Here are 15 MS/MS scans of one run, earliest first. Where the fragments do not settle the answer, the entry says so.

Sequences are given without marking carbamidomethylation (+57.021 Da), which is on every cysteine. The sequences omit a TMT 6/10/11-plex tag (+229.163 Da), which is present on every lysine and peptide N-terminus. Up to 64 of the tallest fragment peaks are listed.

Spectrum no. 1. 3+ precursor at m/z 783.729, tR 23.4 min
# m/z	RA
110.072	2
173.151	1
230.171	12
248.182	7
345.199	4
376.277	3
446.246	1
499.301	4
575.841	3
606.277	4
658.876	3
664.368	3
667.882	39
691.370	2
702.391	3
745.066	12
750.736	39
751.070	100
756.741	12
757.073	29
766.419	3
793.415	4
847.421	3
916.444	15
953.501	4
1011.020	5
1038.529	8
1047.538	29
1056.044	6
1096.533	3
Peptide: DTCIQS(+79.97)PSKECQK isolated at M+1
Certainty: very strong
Peak annotations:
- cleaved tag, 230.171
- b1, 345.199
- y1, 376.277
- b2, 446.246
- y5^2, 575.841
- b3, 606.277
- y7-H2O^2, 658.876
- y3, 664.368
- y7^2, 667.882
- y8-H3PO4^2, 702.391
- precursor-H3PO4^3, 750.736
- precursor-H3PO4^3 13C, 751.070
- y9-H3PO4^2, 766.419
- y4, 793.415
- b5, 847.421
- b6-H3PO4, 916.444
- y12-H3PO4^2, 953.501

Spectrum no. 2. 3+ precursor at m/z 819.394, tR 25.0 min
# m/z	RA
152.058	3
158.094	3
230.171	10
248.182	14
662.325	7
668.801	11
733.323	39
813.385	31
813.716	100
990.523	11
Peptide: ARQEFEERMEEESQSQGR isolated at M+1
Certainty: weak
Peak annotations:
- y1-NH3, 158.094
- cleaved tag, 230.171
- y6, 662.325
- y11^2, 668.801
- y12^2, 733.323
- precursor-NH3^3, 813.385
- precursor-NH3^3 13C, 813.716
- b6, 990.523

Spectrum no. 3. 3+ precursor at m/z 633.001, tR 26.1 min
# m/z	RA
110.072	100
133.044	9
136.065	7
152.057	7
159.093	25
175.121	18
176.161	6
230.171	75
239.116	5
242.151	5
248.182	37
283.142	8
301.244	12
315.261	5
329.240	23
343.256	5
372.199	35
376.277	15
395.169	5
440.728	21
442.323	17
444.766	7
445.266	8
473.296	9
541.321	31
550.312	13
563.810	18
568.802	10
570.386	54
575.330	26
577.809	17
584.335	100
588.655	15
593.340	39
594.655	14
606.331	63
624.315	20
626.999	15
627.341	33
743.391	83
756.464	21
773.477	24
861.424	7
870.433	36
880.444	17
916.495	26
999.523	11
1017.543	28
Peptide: VIQWCTHHKDD
Certainty: very strong
Peak annotations:
- imm(H), 110.072
- imm(C(cam)), 133.044
- imm(W), 159.093
- cleaved tag, 230.171
- internal-TH, 239.116
- internal-IQ, 242.151
- a1, 301.244
- b1, 329.240
- y4^2, 372.199
- y5^2, 440.728
- b2, 442.323
- internal-KD, 473.296
- b7-H2O^2, 568.802
- b3, 570.386
- b7^2, 577.809
- y3, 606.331
- precursor-H2O^3, 626.999
- y4, 743.391
- b4, 756.464
- y5, 880.444
- b5, 916.495
- b6-H2O, 999.523
- b6, 1017.543

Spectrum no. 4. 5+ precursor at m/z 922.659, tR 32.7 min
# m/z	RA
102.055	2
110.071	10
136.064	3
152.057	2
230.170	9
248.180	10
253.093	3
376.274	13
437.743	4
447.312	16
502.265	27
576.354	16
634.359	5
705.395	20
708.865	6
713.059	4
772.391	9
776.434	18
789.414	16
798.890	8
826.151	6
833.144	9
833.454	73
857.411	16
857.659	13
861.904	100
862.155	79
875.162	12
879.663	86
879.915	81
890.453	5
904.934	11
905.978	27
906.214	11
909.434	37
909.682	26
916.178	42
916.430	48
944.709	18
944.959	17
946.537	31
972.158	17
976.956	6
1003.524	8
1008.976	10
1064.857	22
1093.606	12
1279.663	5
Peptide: DRVHHEPQLSDKVHNDAQSFDYDHDAFLGAEEAK isolated at M+1
Certainty: weak
Also possible: DRVHHEPQLSDKVHN(+0.98)DAQSFDYDHDAFLGAEEAK (very weak); DRVHHEPQLSDKVHNDAQ(+0.98)SFDYDHDAFLGAEEAK (very weak)
The extra dalton could be deamidation or an isotope peak.
Peak annotations for the first candidate:
- imm(E), 102.055
- imm(H), 110.071
- cleaved tag, 230.170
- y1, 376.274
- b5^2, 437.743
- y2, 447.312
- b6^2, 502.265
- y3, 576.354
- y4, 705.395
- y11^2, 708.865
- b14^3, 713.059
- b11^2, 772.391
- y5, 776.434
- b16^3, 789.414
- y6, 833.454
- y7, 946.537
- b21^3, 972.158
- b6, 1003.524
- b23^3, 1064.857
- y8, 1093.606
- y10, 1279.663

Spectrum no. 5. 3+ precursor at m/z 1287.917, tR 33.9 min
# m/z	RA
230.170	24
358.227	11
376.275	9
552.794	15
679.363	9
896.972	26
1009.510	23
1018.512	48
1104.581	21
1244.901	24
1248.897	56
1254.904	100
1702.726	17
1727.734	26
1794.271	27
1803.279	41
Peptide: QTGYGWICQECDSS(+79.97)SSKEDENEAERK isolated at M+1
Certainty: very weak
Also possible: QTGYGWICQECDSSS(+79.97)SKEDENEAERK isolated at M+1 (very weak); QTGYGWICQECDS(+79.97)SSSKEDENEAERK isolated at M+1 (very weak)
These differ only in where the modification sits.
Peak annotations for the first candidate:
- cleaved tag, 230.170
- b1, 358.227
- y1, 376.275
- y7^2, 552.794
- b4, 679.363
- y11^2, 896.972
- b7-NH3, 1018.512
- y7, 1104.581
- b12, 1727.734

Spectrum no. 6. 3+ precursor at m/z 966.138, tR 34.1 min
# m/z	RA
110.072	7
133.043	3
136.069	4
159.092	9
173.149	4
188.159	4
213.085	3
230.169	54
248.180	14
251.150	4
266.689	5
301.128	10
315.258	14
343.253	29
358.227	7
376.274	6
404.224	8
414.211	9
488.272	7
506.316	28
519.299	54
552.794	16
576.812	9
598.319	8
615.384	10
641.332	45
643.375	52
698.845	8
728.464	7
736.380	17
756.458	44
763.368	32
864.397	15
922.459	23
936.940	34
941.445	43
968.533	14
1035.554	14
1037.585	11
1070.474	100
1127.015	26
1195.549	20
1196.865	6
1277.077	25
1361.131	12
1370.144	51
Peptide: IYHLPDAESDEDEDFKEQTR isolated at M+1
Certainty: very strong
Peak annotations:
- imm(H), 110.072
- internal-PD, 213.085
- cleaved tag, 230.169
- internal-HL, 251.150
- internal-YH, 301.128
- a1, 315.258
- b1, 343.253
- y3, 404.224
- internal-YHL, 414.211
- b2, 506.316
- y6^2, 519.299
- y7^2, 576.812
- a3, 615.384
- y8^2, 641.332
- b3, 643.375
- y9^2, 698.845
- a4, 728.464
- b4, 756.458
- y10^2, 763.368
- y12^2, 864.397
- b6, 968.533
- y6, 1037.585
- y16^2, 1070.474
- y17^2, 1127.015
- y18^2, 1195.549
- y19^2, 1277.077

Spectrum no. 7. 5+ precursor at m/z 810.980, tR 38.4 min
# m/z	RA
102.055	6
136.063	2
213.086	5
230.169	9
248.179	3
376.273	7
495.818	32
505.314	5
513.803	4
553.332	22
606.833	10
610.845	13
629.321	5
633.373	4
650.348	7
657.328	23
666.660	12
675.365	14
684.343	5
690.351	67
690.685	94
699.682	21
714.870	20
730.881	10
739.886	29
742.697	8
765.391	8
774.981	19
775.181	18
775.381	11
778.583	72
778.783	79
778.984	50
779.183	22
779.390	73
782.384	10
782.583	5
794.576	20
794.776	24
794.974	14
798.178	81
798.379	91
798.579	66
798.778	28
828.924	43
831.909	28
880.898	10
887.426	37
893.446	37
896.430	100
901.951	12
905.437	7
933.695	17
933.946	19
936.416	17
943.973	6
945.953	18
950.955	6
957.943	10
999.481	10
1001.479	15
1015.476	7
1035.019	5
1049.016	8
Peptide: YEKFGESEEVEM(+15.99)EVES(+79.97)DEEDDKQEK isolated at M+1
Certainty: very strong
Peak annotations:
- imm(E), 102.055
- cleaved tag, 230.169
- y1, 376.273
- y4^2, 495.818
- y2, 505.314
- b4^2, 513.803
- y5^2, 553.332
- b6^2, 606.833
- y6^2, 610.845
- y3, 633.373
- b7^2, 650.348
- y7^2, 675.365
- b8^2, 714.870
- y8-H2O^2, 730.881
- y8^2, 739.886
- b9^2, 779.390
- b10^2, 828.924
- y10-H3PO4^2, 831.909
- y10^2, 880.898
- b11^2, 893.446
- y11-H3PO4^2, 896.430
- y11-H2O^2, 936.416

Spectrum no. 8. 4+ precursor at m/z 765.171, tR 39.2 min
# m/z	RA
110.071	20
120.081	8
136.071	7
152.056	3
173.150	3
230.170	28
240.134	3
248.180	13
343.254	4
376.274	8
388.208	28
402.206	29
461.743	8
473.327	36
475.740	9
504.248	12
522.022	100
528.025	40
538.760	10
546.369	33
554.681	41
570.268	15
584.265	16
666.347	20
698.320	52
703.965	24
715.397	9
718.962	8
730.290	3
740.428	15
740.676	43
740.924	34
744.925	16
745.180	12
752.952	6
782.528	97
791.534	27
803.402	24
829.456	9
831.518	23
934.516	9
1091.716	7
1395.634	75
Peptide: LCYHFGCLDPPLKKS(+79.97)PK isolated at M+1
Certainty: very strong
Peak annotations:
- imm(H), 110.071
- imm(F), 120.081
- cleaved tag, 230.170
- b1, 343.254
- y1, 376.274
- b4^2, 402.206
- y2, 473.327
- b5^2, 475.740
- b6^2, 504.248
- y8^3, 554.681
- b7^2, 584.265
- b3, 666.347
- b9^2, 698.320
- precursor-H3PO4^4, 740.428
- precursor-H3PO4^4 13C, 740.676
- precursor-H3PO4^4 13C2, 740.924
- y8-H3PO4^2, 782.528
- b4, 803.402
- y8^2, 831.518
- b9, 1395.634

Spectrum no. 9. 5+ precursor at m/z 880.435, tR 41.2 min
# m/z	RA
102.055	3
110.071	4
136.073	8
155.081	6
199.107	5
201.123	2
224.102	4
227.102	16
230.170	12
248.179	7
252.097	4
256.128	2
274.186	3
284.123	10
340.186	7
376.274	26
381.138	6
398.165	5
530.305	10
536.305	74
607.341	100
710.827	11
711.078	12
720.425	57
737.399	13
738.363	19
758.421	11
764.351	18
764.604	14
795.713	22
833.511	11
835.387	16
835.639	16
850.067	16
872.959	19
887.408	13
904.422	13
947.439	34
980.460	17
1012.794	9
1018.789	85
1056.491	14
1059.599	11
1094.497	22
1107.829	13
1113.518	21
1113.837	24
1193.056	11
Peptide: QTALDNEKDRDSHEDGDYYEVDINGPEILACK isolated at M+1
Certainty: weak
Also possible: QTALDNEKDRDSHEDGDYYEVDIN(+0.98)GPEILACK (very weak)
The extra dalton could be deamidation or an isotope peak.
Peak annotations for the first candidate:
- imm(E), 102.055
- imm(H), 110.071
- imm(Y), 136.073
- internal-GP, 155.081
- internal-PE-CO, 199.107
- internal-PE, 227.102
- cleaved tag, 230.170
- internal-GPE, 284.123
- internal-PEI, 340.186
- y1, 376.274
- internal-NGPE, 398.165
- b3, 530.305
- y2, 536.305
- y3, 607.341
- y4, 720.425
- b9^2, 737.399
- b15^3, 738.363
- b5, 758.421
- b17^3, 795.713
- y5, 833.511
- b18^3, 850.067
- b11^2, 872.959
- b19^3, 904.422
- b20^3, 947.439
- b21^3, 980.460
- b22^3, 1018.789
- b23^3, 1056.491
- y7, 1059.599
- b24^3, 1094.497
- b25^3, 1113.518
- b17^2, 1193.056

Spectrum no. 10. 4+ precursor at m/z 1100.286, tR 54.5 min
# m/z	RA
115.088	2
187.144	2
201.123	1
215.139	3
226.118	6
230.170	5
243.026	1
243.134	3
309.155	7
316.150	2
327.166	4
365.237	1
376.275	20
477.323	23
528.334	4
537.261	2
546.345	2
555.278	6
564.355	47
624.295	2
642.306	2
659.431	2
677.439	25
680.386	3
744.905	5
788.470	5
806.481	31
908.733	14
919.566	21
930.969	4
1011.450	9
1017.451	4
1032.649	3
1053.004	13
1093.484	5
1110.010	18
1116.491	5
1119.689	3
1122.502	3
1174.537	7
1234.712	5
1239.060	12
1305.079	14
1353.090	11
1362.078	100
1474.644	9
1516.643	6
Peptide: RKEAEGTEEGGEEEDDEEMDPQTIDSLIELSTK isolated at M+1
Certainty: strong
Also possible: RKEAEGTEEGGEEEDDEEMDPQ(+0.98)TIDSLIELSTK (very weak)
The extra dalton could be deamidation or an isotope peak.
Peak annotations for the first candidate:
- internal-TI-CO, 187.144
- internal-SL, 201.123
- internal-TI, 215.139
- internal-PQ, 226.118
- cleaved tag, 230.170
- internal-IE, 243.134
- internal-PQT-H2O, 309.155
- internal-IDS, 316.150
- internal-PQT, 327.166
- y1, 376.275
- y2, 477.323
- y3-H2O, 546.345
- internal-PQTID, 555.278
- y3, 564.355
- internal-PQTIDS, 642.306
- y4-H2O, 659.431
- y4, 677.439
- b8^2, 680.386
- b9^2, 744.905
- y5-H2O, 788.470
- y5, 806.481
- b20^3, 908.733
- y6, 919.566
- b13^2, 930.969
- b23^3, 1017.451
- y7, 1032.649
- b15^2, 1053.004
- b25^3, 1093.484
- y8, 1119.689
- b26^3, 1122.502
- y9, 1234.712
- b19^2, 1305.079

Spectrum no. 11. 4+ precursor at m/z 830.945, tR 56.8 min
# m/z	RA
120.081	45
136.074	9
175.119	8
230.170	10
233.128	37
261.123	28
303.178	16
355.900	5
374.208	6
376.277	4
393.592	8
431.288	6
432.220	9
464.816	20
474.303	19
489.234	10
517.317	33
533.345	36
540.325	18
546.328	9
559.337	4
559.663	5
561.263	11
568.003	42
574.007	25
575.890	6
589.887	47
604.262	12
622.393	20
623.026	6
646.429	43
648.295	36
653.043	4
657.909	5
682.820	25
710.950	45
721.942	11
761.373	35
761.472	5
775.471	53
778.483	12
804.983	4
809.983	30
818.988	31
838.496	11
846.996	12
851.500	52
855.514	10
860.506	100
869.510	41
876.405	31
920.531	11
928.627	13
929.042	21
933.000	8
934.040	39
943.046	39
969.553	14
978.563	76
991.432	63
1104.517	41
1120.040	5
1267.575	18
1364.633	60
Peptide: IIKDHLLEESTFAPYIDDLSEEQR isolated at M+1
Certainty: very strong
Peak annotations:
- imm(F), 120.081
- imm(Y), 136.074
- y1, 175.119
- cleaved tag, 230.170
- internal-PY-CO, 233.128
- internal-PY, 261.123
- y2, 303.178
- b5^3, 355.900
- internal-PYI, 374.208
- b6^3, 393.592
- b7^3, 431.288
- y3, 432.220
- b4^2, 464.816
- b8^3, 474.303
- internal-PYID, 489.234
- b9^3, 517.317
- b5^2, 533.345
- b10^3, 546.328
- y4, 561.263
- b6^2, 589.887
- internal-PYIDD, 604.262
- b7^2, 646.429
- y5, 648.295
- y11^2, 682.820
- b8^2, 710.950
- y6, 761.373
- b9^2, 775.471
- b10-H2O^2, 809.983
- b10^2, 818.988
- b11-H2O^2, 860.506
- b11^2, 869.510
- y7, 876.405
- b4, 928.627
- b12-H2O^2, 934.040
- b12^2, 943.046
- b13-H2O^2, 969.553
- b13^2, 978.563
- y8, 991.432
- y9, 1104.517
- y10, 1267.575
- y11, 1364.633

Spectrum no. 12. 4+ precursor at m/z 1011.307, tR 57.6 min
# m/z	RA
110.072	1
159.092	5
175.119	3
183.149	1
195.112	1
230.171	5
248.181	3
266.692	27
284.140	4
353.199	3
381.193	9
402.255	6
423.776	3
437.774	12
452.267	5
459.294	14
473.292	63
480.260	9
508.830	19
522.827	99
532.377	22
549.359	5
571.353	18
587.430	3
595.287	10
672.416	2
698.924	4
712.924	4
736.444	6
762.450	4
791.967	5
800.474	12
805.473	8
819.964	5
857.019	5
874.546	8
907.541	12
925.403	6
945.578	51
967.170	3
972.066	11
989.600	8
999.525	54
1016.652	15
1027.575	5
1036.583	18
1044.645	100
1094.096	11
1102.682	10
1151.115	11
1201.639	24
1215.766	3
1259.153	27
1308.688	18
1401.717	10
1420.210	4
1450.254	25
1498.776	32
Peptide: KSEAAVPPWVDTNDEETIQQQILALSADKR isolated at M+2
Certainty: very strong
Peak annotations:
- imm(W), 159.092
- y1, 175.119
- internal-PP, 195.112
- cleaved tag, 230.171
- y2^2, 266.692
- internal-PW, 284.140
- internal-PPW, 381.193
- b3^2, 402.255
- b4^2, 437.774
- b5^2, 473.292
- internal-VPPW, 480.260
- b6^2, 522.827
- y2, 532.377
- b7^2, 571.353
- b1, 587.430
- internal-PPWVD, 595.287
- y10^2, 672.416
- b9^2, 712.924
- y11^2, 736.444
- b10^2, 762.450
- y12-NH3^2, 791.967
- y12^2, 800.474
- y5, 805.473
- b11^2, 819.964
- y13^2, 857.019
- b4, 874.546
- y14^2, 907.541
- b5, 945.578
- y23^3, 967.170
- y15^2, 972.066
- y7, 989.600
- y24^3, 999.525
- a6, 1016.652
- y16-H2O^2, 1027.575
- y16^2, 1036.583
- b6, 1044.645
- y17^2, 1094.096
- y8, 1102.682
- y18^2, 1151.115
- y19^2, 1201.639
- y9, 1215.766
- y20^2, 1259.153
- y21^2, 1308.688
- y22^2, 1401.717
- y23^2, 1450.254
- y24^2, 1498.776

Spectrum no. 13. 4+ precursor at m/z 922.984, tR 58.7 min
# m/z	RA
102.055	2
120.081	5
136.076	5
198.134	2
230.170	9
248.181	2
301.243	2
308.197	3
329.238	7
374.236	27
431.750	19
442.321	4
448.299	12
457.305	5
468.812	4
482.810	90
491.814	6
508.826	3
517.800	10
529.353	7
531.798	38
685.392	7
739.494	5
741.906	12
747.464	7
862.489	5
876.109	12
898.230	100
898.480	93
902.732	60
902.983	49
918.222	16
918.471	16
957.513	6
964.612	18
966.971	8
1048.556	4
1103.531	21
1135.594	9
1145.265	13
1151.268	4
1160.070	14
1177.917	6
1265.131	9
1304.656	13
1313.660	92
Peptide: VLSPLRS(+79.97)PPLIGSESAYESFLSADDKASGR isolated at M+1
Certainty: very strong
Peak annotations:
- imm(E), 102.055
- imm(F), 120.081
- imm(Y), 136.076
- cleaved tag, 230.170
- a1, 301.243
- internal-PPL, 308.197
- b1, 329.238
- y5^2, 374.236
- y6^2, 431.750
- b2, 442.321
- b6^2, 448.299
- b7-H3PO4^2, 482.810
- b3, 529.353
- b7^2, 531.798
- b10^2, 685.392
- b5, 739.494
- y5, 747.464
- y6, 862.489
- y23^3, 876.109
- precursor-H3PO4^4, 898.230
- precursor-H3PO4^4 13C, 898.480
- precursor-H2O^4, 918.222
- precursor-NH3^4, 918.471
- b16^2, 957.513
- b7-H3PO4, 964.612
- y16^2, 966.971
- y8, 1048.556
- y19^2, 1103.531
- y9, 1135.594
- y20^2, 1160.070
- y22^2, 1265.131
- y23-H2O^2, 1304.656
- y23^2, 1313.660

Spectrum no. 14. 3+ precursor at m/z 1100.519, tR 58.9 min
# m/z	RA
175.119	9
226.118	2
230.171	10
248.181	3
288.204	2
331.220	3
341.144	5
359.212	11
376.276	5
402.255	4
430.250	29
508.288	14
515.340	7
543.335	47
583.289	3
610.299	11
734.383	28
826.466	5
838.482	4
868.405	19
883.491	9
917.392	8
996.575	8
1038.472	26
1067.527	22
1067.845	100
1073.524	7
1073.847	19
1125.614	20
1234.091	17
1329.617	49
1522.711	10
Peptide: EALPWGLEPQDVQSSDEMRS(+79.97)PEGYLR isolated at M+1
Certainty: very strong
Peak annotations:
- y1, 175.119
- internal-PQ, 226.118
- cleaved tag, 230.171
- y2, 288.204
- a1, 331.220
- internal-PQD, 341.144
- b1, 359.212
- a2, 402.255
- b2, 430.250
- y4, 508.288
- a3, 515.340
- b3, 543.335
- internal-PWGLE, 583.289
- y10-H3PO4^2, 610.299
- y6, 734.383
- b5, 826.466
- y15-H3PO4^2, 868.405
- b6, 883.491
- y15^2, 917.392
- b7, 996.575
- y18-H3PO4^2, 1038.472
- precursor-H3PO4^3, 1067.527
- b8, 1125.614
- b20-H3PO4^2, 1234.091
- y23-H3PO4^2, 1329.617

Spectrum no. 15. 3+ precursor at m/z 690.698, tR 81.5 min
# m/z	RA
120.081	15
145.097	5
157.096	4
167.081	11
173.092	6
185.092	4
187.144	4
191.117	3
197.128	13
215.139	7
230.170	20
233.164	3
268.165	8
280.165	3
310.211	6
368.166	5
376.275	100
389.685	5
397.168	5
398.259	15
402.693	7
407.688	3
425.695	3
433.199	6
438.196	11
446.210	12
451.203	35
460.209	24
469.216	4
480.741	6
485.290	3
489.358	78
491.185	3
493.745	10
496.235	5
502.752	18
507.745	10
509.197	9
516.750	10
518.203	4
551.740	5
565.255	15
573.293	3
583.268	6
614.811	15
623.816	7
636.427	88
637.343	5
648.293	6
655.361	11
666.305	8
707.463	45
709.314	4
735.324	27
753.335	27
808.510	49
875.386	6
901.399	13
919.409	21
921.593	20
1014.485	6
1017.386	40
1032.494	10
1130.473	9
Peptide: S(+79.97)VSTS(+79.97)PSILTAFLK isolated at M+1
Certainty: moderate
Also possible: S(+79.97)VST(+79.97)SPSILTAFLK isolated at M+1 (very weak)
These differ only in where the modification sits.
Peak annotations for the first candidate:
- imm(F), 120.081
- internal-TA-CO, 145.097
- internal-PS-CO, 157.096
- internal-PS-H2O, 167.081
- internal-TA, 173.092
- internal-PS, 185.092
- internal-LT-CO, 187.144
- internal-LT-H2O, 197.128
- internal-LT, 215.139
- cleaved tag, 230.170
- y1, 376.275
- b1, 397.168
- b2-H3PO4, 398.259
- b3-H3PO4, 485.290
- y2, 489.358
- b2, 496.235
- b3-H2O, 565.255
- b3, 583.268
- y3, 636.427
- b4-H2O, 666.305
- y4, 707.463
- b5-H3PO4, 753.335
- y5, 808.510
- y6, 921.593
- b7-H2O, 1017.386
- b8-H2O, 1130.473

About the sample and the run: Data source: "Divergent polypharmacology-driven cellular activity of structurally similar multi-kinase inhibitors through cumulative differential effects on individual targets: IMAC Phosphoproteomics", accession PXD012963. The sample originates from Homo sapiens. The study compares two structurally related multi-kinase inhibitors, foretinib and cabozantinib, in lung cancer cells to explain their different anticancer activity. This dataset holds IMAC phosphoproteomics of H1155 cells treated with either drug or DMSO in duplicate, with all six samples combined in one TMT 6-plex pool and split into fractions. H1155 cells treated 3 h with 1 µM drug or DMSO; TMT 6-plex labelling, basic pH reversed-phase fractionation into 12 fractions, IMAC phosphopeptide enrichment; nano C18 LC, 120 min gradient, Q Exactive Plus data-dependent MS/MS. Conditions of this sample: strain: NCI-H1155; material: cells; health: lung cancer cell line; dose: 1 µM; time: 3 h; extract: IMAC phosphopeptide enrichment; tmt channels: DMSO vehicle, foretinib, cabozantinib (duplicates each). Proteolysis: trypsin.